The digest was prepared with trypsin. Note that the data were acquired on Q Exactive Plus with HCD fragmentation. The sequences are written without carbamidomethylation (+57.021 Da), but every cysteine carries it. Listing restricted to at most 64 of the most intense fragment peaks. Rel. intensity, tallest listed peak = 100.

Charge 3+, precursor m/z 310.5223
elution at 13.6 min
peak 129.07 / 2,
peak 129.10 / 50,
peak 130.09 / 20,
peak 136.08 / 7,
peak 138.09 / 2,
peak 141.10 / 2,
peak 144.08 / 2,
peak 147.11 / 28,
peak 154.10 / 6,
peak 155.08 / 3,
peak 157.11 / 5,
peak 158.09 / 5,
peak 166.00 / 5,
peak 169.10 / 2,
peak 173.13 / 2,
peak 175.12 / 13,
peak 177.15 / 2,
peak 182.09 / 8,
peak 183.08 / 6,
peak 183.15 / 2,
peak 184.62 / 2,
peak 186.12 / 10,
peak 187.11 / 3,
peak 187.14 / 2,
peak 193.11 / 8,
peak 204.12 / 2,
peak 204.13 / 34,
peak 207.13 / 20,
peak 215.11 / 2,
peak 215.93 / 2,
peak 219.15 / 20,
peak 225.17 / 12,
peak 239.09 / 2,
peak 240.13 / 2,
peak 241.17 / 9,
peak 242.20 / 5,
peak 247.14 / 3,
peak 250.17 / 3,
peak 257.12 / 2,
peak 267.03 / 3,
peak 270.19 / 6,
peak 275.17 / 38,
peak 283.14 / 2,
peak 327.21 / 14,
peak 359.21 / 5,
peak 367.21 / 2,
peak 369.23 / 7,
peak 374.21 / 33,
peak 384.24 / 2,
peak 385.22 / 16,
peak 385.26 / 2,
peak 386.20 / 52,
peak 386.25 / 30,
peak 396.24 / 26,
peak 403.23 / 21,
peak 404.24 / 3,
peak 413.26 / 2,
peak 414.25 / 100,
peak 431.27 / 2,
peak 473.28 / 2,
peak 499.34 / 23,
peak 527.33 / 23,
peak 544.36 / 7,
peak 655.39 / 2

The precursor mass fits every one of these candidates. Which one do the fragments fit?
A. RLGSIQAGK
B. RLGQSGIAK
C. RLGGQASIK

A = RLGSIQAGK.

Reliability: very high, 99%
Fragment assignments: 147.11 y1; 204.13 y2; 275.17 y3; 138.09 y3²⁺; 403.23 y4; 270.19 b2; 327.21 b3; 414.25 b4; 527.33 b5; 655.39 b6; 129.10 y1-H2O; 130.09 y1-NH3; 186.12 y2-H2O; 187.11 y2-NH3; 385.22 y4-H2O; 386.20 y4-NH3; 396.24 b4-H2O; 242.20 a2; 386.25 a4; 499.34 a5; 129.07 int AG; 257.12 int QAG